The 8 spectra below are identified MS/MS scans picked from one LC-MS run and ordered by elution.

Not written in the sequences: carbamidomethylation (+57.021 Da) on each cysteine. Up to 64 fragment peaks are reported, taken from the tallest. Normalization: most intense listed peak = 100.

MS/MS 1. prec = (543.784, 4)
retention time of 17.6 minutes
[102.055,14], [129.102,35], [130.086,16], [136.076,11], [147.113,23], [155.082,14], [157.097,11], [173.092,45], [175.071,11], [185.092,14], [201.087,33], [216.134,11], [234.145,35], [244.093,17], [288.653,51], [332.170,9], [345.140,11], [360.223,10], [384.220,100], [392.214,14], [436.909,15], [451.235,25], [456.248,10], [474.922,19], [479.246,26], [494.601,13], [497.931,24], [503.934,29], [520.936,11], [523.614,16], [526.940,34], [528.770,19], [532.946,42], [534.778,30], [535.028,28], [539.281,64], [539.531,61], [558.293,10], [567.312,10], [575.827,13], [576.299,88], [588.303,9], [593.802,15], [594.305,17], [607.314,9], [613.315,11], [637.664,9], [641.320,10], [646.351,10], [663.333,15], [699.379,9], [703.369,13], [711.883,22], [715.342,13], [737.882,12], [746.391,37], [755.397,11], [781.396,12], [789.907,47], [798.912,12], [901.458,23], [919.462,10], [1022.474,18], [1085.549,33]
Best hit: LRRVQRPEDASGGSSPSGTSK
Confidence in the match: 0.99
Modifications: none | Formula: C87H150N32O33 | Matched intensity: 65% | Backbone bonds with an ion: 10 of 20 | Taxon: Homo sapiens
Assigned peaks: immonium E (102.055); y1-H2O (129.102); y1-NH3 (130.086); y1 (147.113); internal SP-CO (157.097); internal SS (175.071); internal SP (185.092); y2-H2O (216.134); y2 (234.145); y6++ (288.653); y7++ (332.170); b9+++ (384.220); y4 (392.214); b11+++ (436.909); b13+++ (474.922); y5 (479.246); b14+++ (503.934); b15+++ (532.946); precursor-H2O++++ (539.281); precursor-NH3++++ (539.531); y6-H2O (558.293); b9-NH3++ (567.312); b9++ (575.827); y6 (576.299); b17+++ (594.305); b18+++ (613.315); b11-NH3++ (646.351); y7 (663.333); b13-NH3++ (703.369); b13++ (711.883); b14-H2O++ (746.391); b14++ (755.397); b15-H2O++ (789.907); b15++ (798.912); b18++ (919.462); y12 (1022.474)

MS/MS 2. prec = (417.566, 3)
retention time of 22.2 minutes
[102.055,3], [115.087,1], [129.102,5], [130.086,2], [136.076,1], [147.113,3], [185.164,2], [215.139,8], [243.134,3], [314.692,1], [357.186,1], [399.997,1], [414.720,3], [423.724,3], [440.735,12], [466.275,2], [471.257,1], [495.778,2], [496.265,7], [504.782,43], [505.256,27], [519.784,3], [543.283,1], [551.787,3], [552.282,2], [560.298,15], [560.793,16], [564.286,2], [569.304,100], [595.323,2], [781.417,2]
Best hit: IEARSVERYK
Confidence in the match: 0.99
Modifications: none | Formula: C54H91N17O17 | Matched intensity: 78% | Backbone bonds with an ion: 7 of 9 | Taxon: Homo sapiens
Assigned peaks: immonium E (102.055); y1-H2O (129.102); y1-NH3 (130.086); immonium Y (136.076); y1 (147.113); a2 (215.139); b2 (243.134); internal EAR (357.186); y3 (466.275); b8++ (471.257); y8-H2O++ (495.778); y8-NH3++ (496.265); y8++ (504.782); y9-H2O++ (560.298); y9-NH3++ (560.793); y9++ (569.304); y4 (595.323); y6 (781.417)

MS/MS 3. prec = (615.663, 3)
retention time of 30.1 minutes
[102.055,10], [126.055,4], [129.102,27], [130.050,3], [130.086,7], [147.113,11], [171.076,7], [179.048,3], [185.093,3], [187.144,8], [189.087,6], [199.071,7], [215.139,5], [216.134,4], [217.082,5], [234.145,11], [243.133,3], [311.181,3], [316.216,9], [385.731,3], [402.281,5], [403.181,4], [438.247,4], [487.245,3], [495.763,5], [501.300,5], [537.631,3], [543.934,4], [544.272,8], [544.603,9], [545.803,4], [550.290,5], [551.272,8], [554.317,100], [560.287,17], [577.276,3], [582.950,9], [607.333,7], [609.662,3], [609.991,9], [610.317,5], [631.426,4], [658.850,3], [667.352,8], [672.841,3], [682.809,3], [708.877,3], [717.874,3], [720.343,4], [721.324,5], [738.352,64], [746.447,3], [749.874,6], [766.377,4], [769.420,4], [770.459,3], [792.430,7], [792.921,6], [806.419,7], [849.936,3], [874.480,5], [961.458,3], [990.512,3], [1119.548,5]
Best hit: QSGRPPDPGRPAQPGLSK
Confidence in the match: 0.90
Modifications: none | Formula: C78H129N27O25 | Matched intensity: 57% | Backbone bonds with an ion: 6 of 17 | Taxon: Homo sapiens
Assigned peaks: y1-H2O (129.102); y1-NH3 (130.086); y1 (147.113); b2-NH3 (199.071); y2-H2O (216.134); y2 (234.145); internal GRP (311.181); y5 (501.300); y11-NH3++ (545.803); y11++ (554.317); internal PGRPAQ (607.333); precursor-H2O+++ (609.662); precursor-NH3+++ (609.991); b13++ (672.841); y14++ (708.877); b7-H2O (720.343); b7-NH3 (721.324); b7 (738.352); b15++ (749.874); b16++ (806.419); b17++ (849.936)

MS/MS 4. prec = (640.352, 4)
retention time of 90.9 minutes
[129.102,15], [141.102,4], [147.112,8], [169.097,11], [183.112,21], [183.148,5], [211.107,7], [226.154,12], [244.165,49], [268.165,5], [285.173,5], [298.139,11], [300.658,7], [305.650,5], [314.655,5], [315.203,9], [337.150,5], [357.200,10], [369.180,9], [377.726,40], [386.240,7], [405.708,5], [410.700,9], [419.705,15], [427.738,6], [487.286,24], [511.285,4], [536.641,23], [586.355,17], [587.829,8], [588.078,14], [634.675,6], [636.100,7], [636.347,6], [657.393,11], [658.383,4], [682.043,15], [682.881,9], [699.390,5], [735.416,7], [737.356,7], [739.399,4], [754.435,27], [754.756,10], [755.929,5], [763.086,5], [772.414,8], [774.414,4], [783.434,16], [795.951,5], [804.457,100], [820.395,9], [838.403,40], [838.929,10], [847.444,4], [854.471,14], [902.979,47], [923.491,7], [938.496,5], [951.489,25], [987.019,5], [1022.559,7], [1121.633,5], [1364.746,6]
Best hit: (-17.03)-QVSGPERTIPITREEKPAVTAAPK
Confidence in the match: 0.99
Modifications: cyclisation to pyroglutamate on the N-terminus | Formula: C112H188N32O36 | Matched intensity: 80% | Backbone bonds with an ion: 18 of 23 | Taxon: Homo sapiens
Assigned peaks: y1-H2O (129.102); internal PA-CO (141.102); y1 (147.112); internal PA (169.097); a2 (183.112); b2 (211.107); y2-H2O (226.154); y2 (244.165); internal PAV (268.165); b3 (298.139); y3 (315.203); b4-H2O (337.150); b7++ (369.180); y8++ (377.726); y4 (386.240); b8-H2O++ (410.700); b8++ (419.705); y5 (487.286); internal PAVTAA (511.285); y15+++ (536.641); y6 (586.355); y22++++ (587.829); y22++++ iso1 (588.078); b17+++ (634.675); precursor-NH3++++ (636.100); precursor-NH3++++ iso1 (636.347); y7 (657.393); y13++ (699.390); y20+++ (735.416); b7 (737.356); y14++ (755.929); b22+++ (772.414); b14++ (774.414); y22+++ (783.434); y15-NH3++ (795.951); y15++ (804.457); b8-H2O (820.395); b8 (838.403); b15++ (838.929); b16++ (902.979); a9 (923.491); b9 (951.489); b18++ (987.019)

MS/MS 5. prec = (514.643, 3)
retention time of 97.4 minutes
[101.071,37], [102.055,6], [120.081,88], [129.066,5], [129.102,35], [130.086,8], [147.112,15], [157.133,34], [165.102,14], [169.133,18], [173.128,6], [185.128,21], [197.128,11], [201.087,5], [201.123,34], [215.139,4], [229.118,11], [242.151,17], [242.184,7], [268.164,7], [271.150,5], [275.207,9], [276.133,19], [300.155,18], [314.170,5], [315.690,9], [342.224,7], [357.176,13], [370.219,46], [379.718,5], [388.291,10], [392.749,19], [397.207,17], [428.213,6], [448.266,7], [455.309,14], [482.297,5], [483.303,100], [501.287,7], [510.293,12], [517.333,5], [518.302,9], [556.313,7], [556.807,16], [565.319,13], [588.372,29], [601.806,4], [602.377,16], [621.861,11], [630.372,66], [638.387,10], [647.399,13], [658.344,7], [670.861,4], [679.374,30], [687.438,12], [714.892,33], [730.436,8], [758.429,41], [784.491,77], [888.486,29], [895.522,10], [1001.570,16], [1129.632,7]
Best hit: RNVIFQPVAELKK
Confidence in the match: 0.99
Modifications: none | Formula: C71H120N20O18 | Matched intensity: 68% | Backbone bonds with an ion: 11 of 12 | Taxon: Homo sapiens
Assigned peaks: immonium Q (101.071); immonium E (102.055); immonium F (120.081); y1-H2O (129.102); y1-NH3 (130.086); y1 (147.112); internal PV-CO (169.133); internal PV (197.128); internal AE (201.087); internal LK (242.184); internal PVA (268.164); b2 (271.150); y2 (275.207); internal FQ (276.133); internal VAE (300.155); internal AEL (314.170); b5++ (315.690); a3 (342.224); b3 (370.219); b6++ (379.718); y3 (388.291); y7++ (392.749); internal PVAE (397.207); y8-NH3++ (448.266); a4 (455.309); b4 (483.303); internal PVAEL (510.293); y4 (517.333); y5 (588.372); a5 (602.377); b5 (630.372); internal PVAELK (638.387); y6 (687.438); a6 (730.436); b6 (758.429); y7 (784.491); y8-NH3 (895.522)

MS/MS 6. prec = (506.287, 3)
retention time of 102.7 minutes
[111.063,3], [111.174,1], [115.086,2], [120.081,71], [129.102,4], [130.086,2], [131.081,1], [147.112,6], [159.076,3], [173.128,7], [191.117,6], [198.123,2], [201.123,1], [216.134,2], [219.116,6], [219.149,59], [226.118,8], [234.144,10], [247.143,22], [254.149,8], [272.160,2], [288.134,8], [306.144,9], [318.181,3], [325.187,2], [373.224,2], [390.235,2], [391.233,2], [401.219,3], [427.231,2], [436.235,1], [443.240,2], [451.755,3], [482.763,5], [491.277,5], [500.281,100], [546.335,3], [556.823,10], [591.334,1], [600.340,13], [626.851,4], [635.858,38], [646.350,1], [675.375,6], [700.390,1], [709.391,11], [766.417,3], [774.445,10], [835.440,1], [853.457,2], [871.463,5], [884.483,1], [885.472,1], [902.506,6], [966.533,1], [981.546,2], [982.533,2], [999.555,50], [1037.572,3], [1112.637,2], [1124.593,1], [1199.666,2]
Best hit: VFASLPQVERGVSK
Confidence in the match: 0.99
Modifications: none | Formula: C68H113N19O20 | Matched intensity: 91% | Backbone bonds with an ion: 12 of 13 | Taxon: Homo sapiens
Assigned peaks: immonium F (120.081); y1-H2O (129.102); y1-NH3 (130.086); internal AS-CO (131.081); y1 (147.112); internal AS (159.076); internal SL-CO (173.128); internal PQ-CO (198.123); internal SL (201.123); y2-H2O (216.134); a2 (219.149); internal PQ (226.118); y2 (234.144); b2 (247.143); internal ASL-H2O (254.149); internal ASL (272.160); internal FAS-H2O (288.134); internal FAS (306.144); b3 (318.181); internal PQV (325.187); y4 (390.235); y8-NH3++ (443.240); y8++ (451.755); y9-H2O++ (491.277); y9++ (500.281); y5 (546.335); y10++ (556.823); y11-H2O++ (591.334); y11++ (600.340); y12-H2O++ (626.851); y12++ (635.858); y6 (675.375); y13-H2O++ (700.390); y13++ (709.391); y7 (774.445); y8-NH3 (885.472); y8 (902.506); y9-H2O (981.546); y9-NH3 (982.533); y9 (999.555); y10 (1112.637); y11 (1199.666)

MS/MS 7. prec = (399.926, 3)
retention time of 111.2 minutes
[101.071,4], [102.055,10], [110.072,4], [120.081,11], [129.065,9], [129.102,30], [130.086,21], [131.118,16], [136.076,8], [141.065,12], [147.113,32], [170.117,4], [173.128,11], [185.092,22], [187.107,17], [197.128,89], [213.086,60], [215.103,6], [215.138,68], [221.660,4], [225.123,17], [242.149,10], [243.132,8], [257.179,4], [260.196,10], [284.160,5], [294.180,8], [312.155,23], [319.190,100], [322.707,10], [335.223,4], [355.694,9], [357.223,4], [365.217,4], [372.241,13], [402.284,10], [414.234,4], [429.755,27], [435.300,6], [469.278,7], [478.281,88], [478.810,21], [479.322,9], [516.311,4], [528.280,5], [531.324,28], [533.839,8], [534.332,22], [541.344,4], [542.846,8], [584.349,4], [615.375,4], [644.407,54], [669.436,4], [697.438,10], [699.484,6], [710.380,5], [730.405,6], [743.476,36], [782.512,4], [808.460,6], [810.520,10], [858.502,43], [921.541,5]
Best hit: LQSGIGRLILK
Confidence in the match: 0.99
Modifications: none | Formula: C54H100N16O14 | Matched intensity: 18% | Backbone bonds with an ion: 6 of 10 | Taxon: Homo sapiens
Assigned peaks: immonium Q (101.071); y1-H2O (129.102); y1-NH3 (130.086); y1 (147.113); b2-NH3 (225.123); b2 (242.149); y2 (260.196); b3-NH3 (312.155); y8++ (435.300); y10-H2O++ (533.839); y10-NH3++ (534.332); y10++ (542.846); y6 (699.484); b8-NH3 (808.460)
Probable second peptide in the scan: ELPDVLERVK (3+), giving b2 (243.132); y3 (402.284); y4 (531.324); y5 (644.407); y6 (743.476); y7 (858.502)

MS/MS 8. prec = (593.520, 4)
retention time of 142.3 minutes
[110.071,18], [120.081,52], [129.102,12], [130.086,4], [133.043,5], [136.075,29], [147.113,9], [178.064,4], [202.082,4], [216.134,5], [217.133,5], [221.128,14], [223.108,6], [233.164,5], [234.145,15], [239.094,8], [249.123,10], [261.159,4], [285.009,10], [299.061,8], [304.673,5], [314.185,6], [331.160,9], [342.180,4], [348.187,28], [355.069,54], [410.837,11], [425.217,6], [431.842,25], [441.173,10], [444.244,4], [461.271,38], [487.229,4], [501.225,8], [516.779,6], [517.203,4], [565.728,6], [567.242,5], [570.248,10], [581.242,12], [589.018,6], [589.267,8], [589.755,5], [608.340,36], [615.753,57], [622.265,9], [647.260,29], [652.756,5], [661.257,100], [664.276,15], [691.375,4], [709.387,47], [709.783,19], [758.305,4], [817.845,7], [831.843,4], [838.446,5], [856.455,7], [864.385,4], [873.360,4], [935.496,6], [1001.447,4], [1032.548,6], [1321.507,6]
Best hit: YSEHFSIHCCPPFTFLNSK
Confidence in the match: 0.99
Modifications: only the fixed ones | Formula: C108H151N27O30S2 | Matched intensity: 69% | Backbone bonds with an ion: 14 of 18 | Taxon: Homo sapiens
Assigned peaks: immonium H (110.071); immonium F (120.081); y1-H2O (129.102); y1-NH3 (130.086); immonium C(cam) (133.043); immonium Y (136.075); y1 (147.113); internal NS (202.082); y2-H2O (216.134); internal FT-CO (221.128); a2 (223.108); internal FL-CO (233.164); y2 (234.145); internal FT (249.123); internal FL (261.159); y5++ (304.673); y3-NH3 (331.160); internal PPF (342.180); y3 (348.187); b10+++ (441.173); y4-NH3 (444.244); y4 (461.271); b8++ (501.225); y9-H2O++ (516.779); b4 (517.203); b9++ (581.242); precursor-H2O++++ (589.018); precursor-NH3++++ (589.267); y5 (608.340); b10++ (661.257); b5 (664.276); y6-H2O (691.375); y6 (709.387); b11++ (709.783); b12++ (758.305); b13++ (831.843); y7-H2O (838.446); y7 (856.455); b7 (864.385); b14-H2O++ (873.360); y8-H2O (935.496); b8 (1001.447); y9-H2O (1032.548); b10 (1321.507)

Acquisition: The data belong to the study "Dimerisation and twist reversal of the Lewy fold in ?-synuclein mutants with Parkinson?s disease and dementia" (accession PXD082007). Source organism: Homo sapiens. Conditions of this sample: material: brain; extract: sarkosyl-insoluble fraction; method: label-free LC-MS/MS, Q Exactive Plus. Enzyme: trypsin. Dissociation method: HCD.